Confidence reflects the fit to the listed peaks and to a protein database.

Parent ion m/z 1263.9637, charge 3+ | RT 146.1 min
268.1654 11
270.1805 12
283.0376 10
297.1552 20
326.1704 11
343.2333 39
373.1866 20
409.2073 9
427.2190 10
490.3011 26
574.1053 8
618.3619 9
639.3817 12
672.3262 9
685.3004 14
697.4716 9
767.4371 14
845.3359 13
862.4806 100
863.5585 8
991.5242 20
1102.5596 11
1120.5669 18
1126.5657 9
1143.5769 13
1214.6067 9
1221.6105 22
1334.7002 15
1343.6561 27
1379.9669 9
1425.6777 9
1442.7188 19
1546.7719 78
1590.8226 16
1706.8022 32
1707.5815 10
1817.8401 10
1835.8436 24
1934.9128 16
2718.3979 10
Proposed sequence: GVLQAGLQDNFAEVQVSVVEC[Carbamidomethyl]PDLTEEPFQFPVK (0.99)
Chemical formula: C170H261N41O55S
Calculated monoisotopic mass: 3788.8607 Da
Error: +2.2 ppm
Cleavages seen: 19 of 33
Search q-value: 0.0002
Measured neutral mass: 3788.869 Da
Residues whose order the peaks leave open: G1-L3, Q4-L7, D9-F11, Q15-V18, P22-D23, P28-F29, P32-K34
Peak labels: 270.1805: b3, 326.1704: int. PDL, 343.2333: y3, 373.1866: int. PFQ, 427.2190: int. PDLT, 490.3011: y4, 618.3619: y5, 639.3817: b7, 685.3004: int. PDLTEE, 767.4371: b8, 862.4806: y7, 991.5242: y8, 1102.5596: y9-18, 1120.5669: y9, 1143.5769: b11, 1214.6067: b12, 1221.6105: y10, 1334.7002: y11, 1343.6561: b13, 1442.7188: b14, 1546.7719: y13, 1706.8022: y14, 1817.8401: y15-18, 1835.8436: y15, 1934.9128: y16

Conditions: Taxonomy: Sparus aurata. The sample: material: liver; trial: net handling; time: 45 days. The peptides come from proteins digested with trypsin. Tandem mass spectra were obtained on Q Exactive.